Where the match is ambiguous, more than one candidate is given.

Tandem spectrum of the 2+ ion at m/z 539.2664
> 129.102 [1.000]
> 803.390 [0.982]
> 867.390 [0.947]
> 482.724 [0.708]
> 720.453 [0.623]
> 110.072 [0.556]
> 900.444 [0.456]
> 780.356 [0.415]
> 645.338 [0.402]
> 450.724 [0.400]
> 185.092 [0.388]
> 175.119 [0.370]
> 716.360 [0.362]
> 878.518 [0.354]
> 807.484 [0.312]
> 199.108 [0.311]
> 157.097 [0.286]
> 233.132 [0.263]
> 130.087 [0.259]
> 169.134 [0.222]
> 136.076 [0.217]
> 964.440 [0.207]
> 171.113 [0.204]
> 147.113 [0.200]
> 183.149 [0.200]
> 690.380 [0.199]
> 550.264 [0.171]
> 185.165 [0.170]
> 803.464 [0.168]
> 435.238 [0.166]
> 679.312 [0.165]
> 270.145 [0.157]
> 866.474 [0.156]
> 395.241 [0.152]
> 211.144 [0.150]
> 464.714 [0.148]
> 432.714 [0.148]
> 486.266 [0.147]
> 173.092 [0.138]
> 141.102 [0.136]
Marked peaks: 175.119 -> y1, 435.238 -> y3, 550.264 -> y4, 679.312 -> y5, 780.356 -> y6, 867.390 -> y7, 964.440 -> y8, 482.724 -> y8^2, 211.144 -> b2, 486.266 -> y4-64, 716.360 -> y6-64, 803.390 -> y7-64, 900.444 -> y8-64, 450.724 -> y8-64^2, 183.149 -> a2
Proposed sequence: IPSTEDLM[+15.9949]R (prob. 99%)
Mods: oxidation on M8; Molecular formula: C44H76N12O17S; Monoisotopic mass: 1076.5172 Da; Intensity explained: 45%; Backbone bonds with an ion: 7 of 8; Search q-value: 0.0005; Source protein: Germinal-center associated nuclear protein (MCM3AP, O60318); Position in protein: 1845-1853; Residues whose order the peaks leave open: L7-M8

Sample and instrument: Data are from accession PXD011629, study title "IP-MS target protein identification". Experimental condition: material: SDS-PAGE gel band of immunoprecipitate; treatment: immunoprecipitation with monoclonal antibody; extract: antibody pull-down, in-gel digest. The proteins underwent trypsin digestion. How were the ions fragmented? By HCD.